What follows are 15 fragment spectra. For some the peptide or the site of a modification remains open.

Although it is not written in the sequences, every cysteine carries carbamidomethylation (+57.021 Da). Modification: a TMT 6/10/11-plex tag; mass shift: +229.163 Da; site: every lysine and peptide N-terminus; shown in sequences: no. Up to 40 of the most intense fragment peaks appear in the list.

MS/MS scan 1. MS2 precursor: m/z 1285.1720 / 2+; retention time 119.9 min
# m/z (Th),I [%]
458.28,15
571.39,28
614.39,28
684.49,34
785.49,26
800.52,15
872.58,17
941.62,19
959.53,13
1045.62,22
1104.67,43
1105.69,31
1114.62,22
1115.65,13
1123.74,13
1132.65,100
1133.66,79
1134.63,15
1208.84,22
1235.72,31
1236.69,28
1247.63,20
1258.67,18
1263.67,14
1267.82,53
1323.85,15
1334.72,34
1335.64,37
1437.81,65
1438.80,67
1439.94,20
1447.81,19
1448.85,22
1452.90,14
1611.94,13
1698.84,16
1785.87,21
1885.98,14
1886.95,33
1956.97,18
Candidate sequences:
* DLLLTSSYLSDSGSTGEHTK - very strong
Explained intensity: 70%
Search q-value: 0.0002
Fragment annotation:
458.28	b2
571.39	b3
614.39	y3
684.49	b4
785.49	b5
800.52	y5
872.58	b6
941.62	b7-18
959.53	b7
1045.62	y8
1104.67	b8-18
1105.69	b8-18+i
1114.62	y9-18
1115.65	y9-18+i
1132.65	y9
1133.66	y9+i
1235.72	b9
1236.69	b9+i
1247.63	y10
1334.72	y11
1437.81	b11
1438.80	b11+i
1447.81	y12
1885.98	y16

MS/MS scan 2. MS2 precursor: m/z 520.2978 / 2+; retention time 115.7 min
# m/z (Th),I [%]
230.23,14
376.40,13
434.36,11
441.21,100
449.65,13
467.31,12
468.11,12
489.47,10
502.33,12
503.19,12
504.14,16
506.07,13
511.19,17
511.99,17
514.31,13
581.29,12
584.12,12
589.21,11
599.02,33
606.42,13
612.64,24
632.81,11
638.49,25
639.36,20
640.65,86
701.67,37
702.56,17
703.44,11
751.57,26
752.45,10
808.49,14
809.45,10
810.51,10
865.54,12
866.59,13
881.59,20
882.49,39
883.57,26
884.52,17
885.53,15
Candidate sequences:
* GFFGLGGR - very strong
Explained intensity: 17%
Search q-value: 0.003
Fragment annotation:
230.23	y5(2+)
434.36	b2
581.29	b3
606.42	y6
638.49	b4
751.57	b5
752.45	b5+i
808.49	b6
865.54	b7

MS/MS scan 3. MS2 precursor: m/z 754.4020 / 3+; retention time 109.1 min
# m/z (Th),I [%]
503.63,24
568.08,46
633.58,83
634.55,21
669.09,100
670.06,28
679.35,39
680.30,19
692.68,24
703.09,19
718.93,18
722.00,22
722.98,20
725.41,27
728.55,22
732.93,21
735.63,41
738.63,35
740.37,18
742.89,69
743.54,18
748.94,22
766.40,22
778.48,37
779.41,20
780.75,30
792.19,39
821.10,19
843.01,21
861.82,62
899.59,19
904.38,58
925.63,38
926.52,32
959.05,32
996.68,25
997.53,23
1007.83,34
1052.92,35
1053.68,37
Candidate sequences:
* KGFGGTAGMAFVGTVCSR - strong
Explained intensity: 39%
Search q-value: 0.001
Fragment annotation:
568.08	b8(2+)
633.58	b9(2+)
669.09	b10(2+)
679.35	y6
680.30	y6+i
742.89	b11(2+)
778.48	y7
779.41	y7+i
792.19	b12(2+)
925.63	y8
996.68	y9

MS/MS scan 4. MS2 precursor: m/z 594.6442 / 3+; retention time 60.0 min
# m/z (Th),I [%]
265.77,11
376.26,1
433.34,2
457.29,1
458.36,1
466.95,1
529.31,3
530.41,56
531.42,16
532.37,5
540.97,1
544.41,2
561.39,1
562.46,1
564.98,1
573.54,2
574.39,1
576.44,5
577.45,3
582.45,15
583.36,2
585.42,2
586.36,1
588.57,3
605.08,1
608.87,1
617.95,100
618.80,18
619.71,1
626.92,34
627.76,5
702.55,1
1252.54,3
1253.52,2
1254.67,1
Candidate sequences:
* TDSDTTTETAPGK - strong
Explained intensity: 79%
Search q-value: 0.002
Fragment annotation:
265.77	y3(2+)
376.26	y1
433.34	y2
530.41	y3
531.42	y3+i
582.45	b9-18(2+)
588.57	parent-18(3+)
617.95	b10-18(2+)
626.92	b10(2+)
1252.54	b10
1253.52	b10+i

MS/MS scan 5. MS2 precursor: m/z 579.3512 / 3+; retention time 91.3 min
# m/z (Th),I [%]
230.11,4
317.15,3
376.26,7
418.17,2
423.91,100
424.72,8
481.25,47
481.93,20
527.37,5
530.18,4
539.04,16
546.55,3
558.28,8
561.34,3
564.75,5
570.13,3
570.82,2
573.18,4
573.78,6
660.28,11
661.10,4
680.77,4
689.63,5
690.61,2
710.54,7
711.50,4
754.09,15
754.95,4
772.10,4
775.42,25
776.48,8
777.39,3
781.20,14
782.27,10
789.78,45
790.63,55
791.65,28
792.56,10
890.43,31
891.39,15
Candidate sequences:
* STIEDDLKK - very strong
Explained intensity: 49%
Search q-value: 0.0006
Fragment annotation:
317.15	b1
376.26	y1
418.17	b2
423.91	y3(2+)
481.25	y4(2+)
539.04	y5(2+)
660.28	b4 or y7(2+)
710.54	y8(2+)
775.42	b5
776.48	b5+i
890.43	b6
891.39	b6+i

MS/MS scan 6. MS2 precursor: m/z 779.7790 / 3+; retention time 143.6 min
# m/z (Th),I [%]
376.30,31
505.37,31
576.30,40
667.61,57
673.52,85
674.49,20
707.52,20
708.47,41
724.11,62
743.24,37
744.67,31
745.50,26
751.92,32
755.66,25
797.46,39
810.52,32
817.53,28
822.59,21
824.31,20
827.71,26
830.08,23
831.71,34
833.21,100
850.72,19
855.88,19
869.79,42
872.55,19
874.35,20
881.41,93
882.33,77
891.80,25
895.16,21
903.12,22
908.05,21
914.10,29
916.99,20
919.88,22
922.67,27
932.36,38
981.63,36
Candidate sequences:
* VLYLLSQLQQSQMAEK - strong
Explained intensity: 38%
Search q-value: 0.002
Fragment annotation:
376.30	y1
505.37	y2
576.30	y3
707.52	y4
708.47	b10(2+)
743.24	b11-18(2+)
751.92	b11(2+)
810.52	y12(2+)
817.53	y5-18
831.71	b5
872.55	b13-18(2+)
881.41	b13(2+)
908.05	b14-18(2+)
916.99	b14(2+)
922.67	y6
981.63	b15(2+)

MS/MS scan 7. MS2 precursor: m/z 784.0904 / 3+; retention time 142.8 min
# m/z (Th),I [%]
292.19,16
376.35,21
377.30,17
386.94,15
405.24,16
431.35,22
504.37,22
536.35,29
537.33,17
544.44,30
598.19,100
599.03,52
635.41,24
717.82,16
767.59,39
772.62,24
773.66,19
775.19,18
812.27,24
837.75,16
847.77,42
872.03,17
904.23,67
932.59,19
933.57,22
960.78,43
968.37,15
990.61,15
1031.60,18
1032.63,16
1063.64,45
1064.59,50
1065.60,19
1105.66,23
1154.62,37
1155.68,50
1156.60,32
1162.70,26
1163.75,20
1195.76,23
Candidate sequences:
* NLEAYGLDPYSVAAILQQR - strong
Explained intensity: 27%
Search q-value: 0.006
Fragment annotation:
431.35	y3
544.44	y4
767.59	b12-18(2+)
812.27	b13(2+)
847.77	y15(2+) or b14(2+)
904.23	b15(2+)
960.78	b16(2+)
990.61	b7
1105.66	b8

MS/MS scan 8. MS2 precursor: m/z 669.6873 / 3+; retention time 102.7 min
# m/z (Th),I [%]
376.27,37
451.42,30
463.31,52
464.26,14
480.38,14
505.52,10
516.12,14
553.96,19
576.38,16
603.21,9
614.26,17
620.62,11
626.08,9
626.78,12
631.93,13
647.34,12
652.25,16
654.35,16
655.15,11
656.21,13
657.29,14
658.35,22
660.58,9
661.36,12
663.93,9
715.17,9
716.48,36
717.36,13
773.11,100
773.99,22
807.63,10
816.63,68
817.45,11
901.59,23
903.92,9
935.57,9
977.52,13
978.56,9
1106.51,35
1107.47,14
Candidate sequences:
* SGEQCSVEPDLISK - strong
Explained intensity: 67%
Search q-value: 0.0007
Fragment annotation:
376.27	y1
451.42	y6(2+)
463.31	y2
464.26	y2+i
480.38	b7-18(2+)
516.12	y7(2+)
553.96	b8(2+)
576.38	y3
614.26	b4-17
663.93	parent-18(3+)
716.48	b11(2+)
773.11	b12(2+)
807.63	b13-18(2+)
816.63	b13(2+)
901.59	y6
977.52	b7
978.56	b7+i
1106.51	b8
1107.47	b8+i

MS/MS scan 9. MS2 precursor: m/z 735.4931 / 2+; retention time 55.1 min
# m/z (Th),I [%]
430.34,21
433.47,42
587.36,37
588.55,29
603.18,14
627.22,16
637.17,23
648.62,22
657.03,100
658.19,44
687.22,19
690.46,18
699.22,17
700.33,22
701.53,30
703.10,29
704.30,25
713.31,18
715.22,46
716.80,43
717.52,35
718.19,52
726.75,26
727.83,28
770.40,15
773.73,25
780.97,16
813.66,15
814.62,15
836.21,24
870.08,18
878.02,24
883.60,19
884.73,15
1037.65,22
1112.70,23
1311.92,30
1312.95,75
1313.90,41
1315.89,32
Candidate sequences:
* KLLHSGK - very weak
* KLLSHGK - very weak
More than one peptide fits the precursor and some of the fragments.
Fragment annotation for the first candidate:
433.47	y2 or y6-18(2+)
587.36	b1
657.03	y4
658.19	y4+i
700.33	b2
726.75	parent-18(2+)
770.40	y5
813.66	b3
883.60	y6
1037.65	b5

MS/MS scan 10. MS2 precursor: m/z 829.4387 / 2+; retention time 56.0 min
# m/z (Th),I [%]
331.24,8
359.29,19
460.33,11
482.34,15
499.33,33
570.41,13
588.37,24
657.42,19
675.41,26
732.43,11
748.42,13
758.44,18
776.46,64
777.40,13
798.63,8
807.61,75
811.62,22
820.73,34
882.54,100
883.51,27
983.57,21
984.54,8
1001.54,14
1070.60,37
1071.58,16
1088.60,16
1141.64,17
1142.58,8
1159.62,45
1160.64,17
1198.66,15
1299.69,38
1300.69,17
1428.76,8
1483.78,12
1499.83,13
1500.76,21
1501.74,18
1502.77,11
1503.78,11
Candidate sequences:
* ETQSTPQSAPQVR - very strong
Explained intensity: 75%
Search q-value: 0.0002
Fragment annotation:
331.24	a1
359.29	b1
460.33	b2
482.34	y4-17
499.33	y4
570.41	y5 or b3-18
588.37	b3
657.42	y6 or b4-18
675.41	b4
748.42	a5
758.44	b5-18
776.46	b5
777.40	b5+i
820.73	parent-18(2+)
882.54	y8
883.51	y8+i
983.57	y9
1001.54	b7
1070.60	y10
1088.60	b8
1141.64	b9-18
1159.62	b9
1160.64	b9+i
1198.66	y11
1299.69	y12
1300.69	y12+i
1483.78	b12

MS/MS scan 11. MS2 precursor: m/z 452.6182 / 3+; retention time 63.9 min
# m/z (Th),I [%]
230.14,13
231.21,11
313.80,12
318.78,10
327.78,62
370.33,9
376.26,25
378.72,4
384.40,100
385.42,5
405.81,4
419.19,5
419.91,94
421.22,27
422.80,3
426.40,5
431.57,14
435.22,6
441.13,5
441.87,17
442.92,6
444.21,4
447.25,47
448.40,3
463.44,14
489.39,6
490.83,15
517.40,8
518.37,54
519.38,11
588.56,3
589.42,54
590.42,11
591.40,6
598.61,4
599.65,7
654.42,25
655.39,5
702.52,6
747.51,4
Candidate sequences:
* TVSHLAAAK - very strong
Explained intensity: 74%
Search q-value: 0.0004
Fragment annotation:
318.78	b4-18(2+)
327.78	b4(2+)
376.26	y1
384.40	b5(2+)
419.91	b6(2+)
447.25	y2
448.40	y2+i
489.39	a3
490.83	b8(2+)
517.40	b3
518.37	y3
519.38	y3+i
589.42	y4
590.42	y4+i
654.42	b4
655.39	b4+i
702.52	y5

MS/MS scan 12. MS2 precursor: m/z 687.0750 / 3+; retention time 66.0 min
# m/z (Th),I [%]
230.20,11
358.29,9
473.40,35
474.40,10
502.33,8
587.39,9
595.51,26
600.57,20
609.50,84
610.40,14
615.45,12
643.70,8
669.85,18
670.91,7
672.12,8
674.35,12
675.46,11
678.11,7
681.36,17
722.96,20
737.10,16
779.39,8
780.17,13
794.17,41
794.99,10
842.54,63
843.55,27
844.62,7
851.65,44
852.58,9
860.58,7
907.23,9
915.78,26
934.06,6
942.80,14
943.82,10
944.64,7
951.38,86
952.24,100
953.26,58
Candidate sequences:
* QGSLASSKPASNPK - very strong
Explained intensity: 49%
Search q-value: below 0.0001
Fragment annotation:
358.29	b1
473.40	y2
502.33	b3
587.39	y3
600.57	y7(2+) or b8-18(2+)
609.50	b8(2+)
615.45	b4
643.70	y8(2+)
674.35	y4
681.36	parent-18(3+)
722.96	y10(2+)
737.10	b11(2+)
779.39	y11(2+)
794.17	b12(2+)
842.54	y6
843.55	y6+i
851.65	y13(2+)
860.58	b7

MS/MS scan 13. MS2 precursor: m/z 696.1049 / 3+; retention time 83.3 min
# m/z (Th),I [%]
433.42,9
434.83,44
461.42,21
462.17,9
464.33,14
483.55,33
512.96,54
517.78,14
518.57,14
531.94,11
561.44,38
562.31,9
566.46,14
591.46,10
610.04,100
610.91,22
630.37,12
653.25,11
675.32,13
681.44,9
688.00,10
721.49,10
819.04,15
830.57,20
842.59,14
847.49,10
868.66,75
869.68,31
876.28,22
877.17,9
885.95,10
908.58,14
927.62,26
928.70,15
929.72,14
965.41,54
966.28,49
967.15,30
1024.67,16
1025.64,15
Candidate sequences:
* LKPAPPPPPAASAGK - very strong
Explained intensity: 54%
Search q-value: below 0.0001
Fragment annotation:
433.42	y2
434.83	b4(2+)
464.33	y8(2+)
483.55	b5(2+)
512.96	y9(2+)
531.94	b6(2+)
561.44	y10(2+)
591.46	y4
610.04	y11(2+)
830.57	y7
868.66	b4
869.68	b4+i
927.62	y8
928.70	y8+i
1024.67	y9

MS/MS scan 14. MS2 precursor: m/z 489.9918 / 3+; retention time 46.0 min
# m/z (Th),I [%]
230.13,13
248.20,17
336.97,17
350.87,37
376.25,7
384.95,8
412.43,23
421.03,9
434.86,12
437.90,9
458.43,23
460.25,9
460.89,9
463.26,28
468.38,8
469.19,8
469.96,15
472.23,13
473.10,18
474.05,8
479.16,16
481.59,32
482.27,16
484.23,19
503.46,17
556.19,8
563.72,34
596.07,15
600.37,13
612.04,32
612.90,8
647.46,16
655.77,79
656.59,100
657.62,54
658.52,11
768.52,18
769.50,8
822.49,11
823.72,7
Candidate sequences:
* LKPAHSK - very strong
Explained intensity: 23%
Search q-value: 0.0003
Fragment annotation:
350.87	b2(2+)
384.95	y5(2+)
434.86	b4(2+)
463.26	y2
484.23	parent-18(3+)
503.46	b5(2+)
563.72	y6(2+)
600.37	y3
768.52	y5

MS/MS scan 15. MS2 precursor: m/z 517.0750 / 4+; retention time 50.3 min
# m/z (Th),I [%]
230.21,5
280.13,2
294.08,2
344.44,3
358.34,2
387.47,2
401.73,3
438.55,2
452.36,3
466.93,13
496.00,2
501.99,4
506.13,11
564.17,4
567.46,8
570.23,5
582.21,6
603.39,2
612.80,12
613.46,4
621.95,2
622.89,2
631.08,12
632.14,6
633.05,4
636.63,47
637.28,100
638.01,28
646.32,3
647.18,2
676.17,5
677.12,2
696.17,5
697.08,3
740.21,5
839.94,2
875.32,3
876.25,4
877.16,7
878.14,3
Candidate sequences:
* KQSTTEAQKK - strong
Explained intensity: 11%
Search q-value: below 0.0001
Fragment annotation:
401.73	b3(2+)
452.36	b4(2+)
466.93	y4(2+)
567.46	b6(2+)
676.17	y8(2+)
740.21	y9(2+)

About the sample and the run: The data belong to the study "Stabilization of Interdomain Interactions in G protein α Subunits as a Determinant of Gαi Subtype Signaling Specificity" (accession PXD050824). Organism: Homo sapiens. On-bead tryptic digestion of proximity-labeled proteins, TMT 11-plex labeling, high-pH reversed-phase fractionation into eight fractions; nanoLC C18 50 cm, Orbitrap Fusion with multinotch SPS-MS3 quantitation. Enzymatic digestion was performed using trypsin. The fragmentation method was CID, and the measurements were made on Orbitrap Fusion. Fragment m/z values are accurate only to about 0.5.